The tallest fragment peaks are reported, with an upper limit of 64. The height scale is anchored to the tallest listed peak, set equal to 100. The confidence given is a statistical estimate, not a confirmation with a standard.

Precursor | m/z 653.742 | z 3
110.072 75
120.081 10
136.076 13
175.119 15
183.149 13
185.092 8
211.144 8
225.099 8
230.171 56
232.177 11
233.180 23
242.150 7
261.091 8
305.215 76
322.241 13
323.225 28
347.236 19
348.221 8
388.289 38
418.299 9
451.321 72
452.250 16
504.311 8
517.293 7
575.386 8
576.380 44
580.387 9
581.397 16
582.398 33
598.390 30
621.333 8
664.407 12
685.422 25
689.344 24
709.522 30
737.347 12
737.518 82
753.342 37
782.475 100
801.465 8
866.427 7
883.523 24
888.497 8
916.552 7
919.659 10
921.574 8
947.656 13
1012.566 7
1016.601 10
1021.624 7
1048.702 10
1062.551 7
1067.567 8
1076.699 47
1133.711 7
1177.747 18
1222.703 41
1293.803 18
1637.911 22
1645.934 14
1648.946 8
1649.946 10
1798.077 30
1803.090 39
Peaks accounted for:
* 451.321 = y_1
* 598.390 = y_2
* 685.422 = y_3
* 782.475 = y_4
* 883.523 = y_5
* 1012.566 = y_6
* 1222.703 = y_8
* 737.518 = b_1
* 947.656 = b_3
* 1076.699 = b_4
* 1177.747 = b_5
* 709.522 = a_1
* 919.659 = a_3
* 1048.702 = a_4
* 120.081 = F immonium
* 305.215 = whole tag
Possible peptides: {"(tmtpro)-K(tmtpro)PLETPSFK(tmtpro)": "99%"}
Calculated monoisotopic mass: 1958.2022 Da
Intensity explained: 42%
Bond coverage: 7 of 8
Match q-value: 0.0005
Order taken from the database: P2-L3

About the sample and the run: Taxonomy: Homo sapiens. enzyme=trypsin. The spectra were recorded on Q Exactive HF-X. Multiply charged fragments may be listed at their singly charged m/z, since the data were charge-deconvoluted.